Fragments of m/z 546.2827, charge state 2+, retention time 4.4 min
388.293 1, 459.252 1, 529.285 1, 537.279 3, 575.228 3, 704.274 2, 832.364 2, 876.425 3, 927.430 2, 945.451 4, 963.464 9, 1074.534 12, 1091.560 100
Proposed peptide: KSEDDEKLK
Probability correct: 0.99
Molecular formula: C45H78N12O19; Calculated mass: 1090.5506 Da; Intensity explained: 90%; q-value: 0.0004; From protein: SAP domain-containing ribonucleoprotein (SARNP, P82979); Protein positions: 167-175
Matched peaks: y3+ (388.293) | parent-H2O++ (537.279) | b5+ (575.228) | b6+ (704.274) | b7+ (832.364) | y7+ (876.425) | b8-H2O+ (927.430) | b8+ (945.451) | y8+ (963.464) | parent+ (1091.560)

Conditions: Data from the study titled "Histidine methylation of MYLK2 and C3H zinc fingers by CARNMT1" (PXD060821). Organisms in this study: Caenorhabditis elegans and Homo sapiens. Protein digestion was performed with trypsin. Instrument used: timsTOF Pro.